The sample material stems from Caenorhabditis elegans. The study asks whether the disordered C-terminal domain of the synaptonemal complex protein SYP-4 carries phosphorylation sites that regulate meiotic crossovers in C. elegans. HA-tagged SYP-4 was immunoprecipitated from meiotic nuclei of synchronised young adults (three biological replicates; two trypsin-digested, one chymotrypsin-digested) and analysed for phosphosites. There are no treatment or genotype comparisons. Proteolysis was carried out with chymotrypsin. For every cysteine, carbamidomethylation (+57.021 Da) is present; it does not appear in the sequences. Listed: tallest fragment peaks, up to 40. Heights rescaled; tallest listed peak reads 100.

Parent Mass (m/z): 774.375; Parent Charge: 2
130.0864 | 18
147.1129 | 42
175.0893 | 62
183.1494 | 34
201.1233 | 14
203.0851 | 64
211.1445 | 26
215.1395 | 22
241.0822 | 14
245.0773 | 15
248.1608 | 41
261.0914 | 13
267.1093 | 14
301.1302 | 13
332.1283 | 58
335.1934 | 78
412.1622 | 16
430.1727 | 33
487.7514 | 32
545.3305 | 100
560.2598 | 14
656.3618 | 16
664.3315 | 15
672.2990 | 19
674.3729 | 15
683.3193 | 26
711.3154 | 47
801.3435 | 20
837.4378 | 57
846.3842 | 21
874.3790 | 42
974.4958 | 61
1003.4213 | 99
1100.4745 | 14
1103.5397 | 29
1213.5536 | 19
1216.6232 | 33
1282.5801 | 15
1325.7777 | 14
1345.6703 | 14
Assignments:
- 545.33: y5
- 1003.42: b8
- 335.19: y3
- 203.09: b2
- 175.09: a2
- 974.50: y8
- 332.13: b3
- 837.44: y7
- 711.32: b6
- 147.11: y1
- 874.38: b7
- 248.16: y2
- 183.15: internal PI-CO
- 1216.62: y10
- 430.17: internal EHY
- 487.75: y8++
- 1103.54: y9
- 683.32: a6
- 211.14: internal PI
- 846.38: a7
- 1213.55: b10
- 130.09: y1-NH3
- 412.16: internal EHY-H2O
- 656.36: y6-H2O
- 664.33: y11-H2O++
- 674.37: y6
- 1282.58: b11-H2O
- 267.11: internal EH
- 1345.67: y11
- 201.12: internal IS
- 1100.47: b9
- 301.13: internal HY
- 261.09: internal ME
Likeliest peptide: AMELEHYEPISTK - high
Modifications: none
Chemical formula: C68H106N16O23S
Theoretical neutral mass: 1546.7337 Da
Intensity explained: 91%
Bond coverage: 11 of 12